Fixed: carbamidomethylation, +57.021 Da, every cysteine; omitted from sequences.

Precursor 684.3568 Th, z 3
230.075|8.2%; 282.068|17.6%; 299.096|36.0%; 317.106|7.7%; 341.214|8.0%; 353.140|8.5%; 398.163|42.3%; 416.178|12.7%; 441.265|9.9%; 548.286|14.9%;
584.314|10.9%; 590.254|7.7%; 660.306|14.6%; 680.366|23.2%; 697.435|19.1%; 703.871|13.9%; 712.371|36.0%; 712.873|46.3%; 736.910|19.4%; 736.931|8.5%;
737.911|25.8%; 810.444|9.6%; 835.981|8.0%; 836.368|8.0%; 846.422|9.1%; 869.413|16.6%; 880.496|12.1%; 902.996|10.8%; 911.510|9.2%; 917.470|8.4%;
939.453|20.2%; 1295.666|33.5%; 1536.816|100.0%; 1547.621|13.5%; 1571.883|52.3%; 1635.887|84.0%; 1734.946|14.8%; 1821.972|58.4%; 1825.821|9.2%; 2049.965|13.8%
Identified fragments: 939.453 (y8); 548.286 (y9++ +R); 1295.666 (y11 +SL); 712.371 (y12++ +Q); 1536.816 (y13 +L); 1635.887 (y14 +V); 1734.946 (y15 +V); 1821.972 (y16 +S); 911.510 (y16++); 230.075 (b2 +DN); 317.106 (b3 +S); 416.178 (b4 +V); 680.366 (y12-CH4SO++); 703.871 (y12-NH3++); 1571.883 (y14-CH4SO); 902.996 (y16-NH3++); 299.096 (b3-H2O); 398.163 (b4-H2O); 341.214 (internal VLQ); 712.873 (y12++ 13C)
Leading candidate: DNSVVLQSLRPGTM[+15.9949]YNIK
Confidence: 90%
Close rivals: none
Precursor mass error: -1.5 ppm; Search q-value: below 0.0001; Stretches of unproven order: D1-N2, S8-L9, P11-K18

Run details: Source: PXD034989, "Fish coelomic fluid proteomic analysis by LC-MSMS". Protease used: trypsin. Run on timsTOF Pro.